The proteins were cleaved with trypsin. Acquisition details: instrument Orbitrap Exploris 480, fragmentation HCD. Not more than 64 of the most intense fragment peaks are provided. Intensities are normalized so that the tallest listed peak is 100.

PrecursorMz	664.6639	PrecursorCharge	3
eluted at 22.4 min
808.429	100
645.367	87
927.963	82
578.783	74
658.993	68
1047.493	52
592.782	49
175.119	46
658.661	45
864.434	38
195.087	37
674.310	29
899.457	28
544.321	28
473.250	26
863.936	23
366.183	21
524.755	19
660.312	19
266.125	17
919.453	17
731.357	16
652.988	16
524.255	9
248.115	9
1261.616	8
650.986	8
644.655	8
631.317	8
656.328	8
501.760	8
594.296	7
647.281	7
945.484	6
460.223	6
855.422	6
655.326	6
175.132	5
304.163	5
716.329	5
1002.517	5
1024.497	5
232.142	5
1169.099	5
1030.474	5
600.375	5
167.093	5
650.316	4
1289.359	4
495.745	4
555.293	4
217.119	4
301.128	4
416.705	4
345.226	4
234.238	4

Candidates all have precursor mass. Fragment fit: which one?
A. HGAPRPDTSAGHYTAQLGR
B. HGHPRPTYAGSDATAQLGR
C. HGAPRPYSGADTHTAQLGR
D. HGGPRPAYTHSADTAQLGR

Result: A, HGAPRPDTSAGHYTAQLGR.

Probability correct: 0.99
Peak labels: 175.119 y1; 232.142 y2; 345.226 y3; 544.321 y5; 645.367 y6; 808.429 y7; 945.484 y8; 473.250 y8++; 1002.517 y9; 501.760 y9++; 1261.616 y12; 631.317 y12++; 863.936 y16++; 899.457 y17++; 927.963 y18++; 195.087 b2; 266.125 b3; 731.357 b7; 366.183 b7++; 416.705 b8++; 919.453 b9; 460.223 b9++; 495.745 b10++; 1047.493 b11; 524.255 b11++; 592.782 b12++; 674.310 b13++; 855.422 y16-NH3++; 248.115 b3-H2O; 1030.474 b11-NH3; 716.329 b14-NH3++; 167.093 a2; 658.661 precursor-H2O+++; 658.993 precursor-NH3+++; 301.128 int(HY); 864.434 y16++ isotope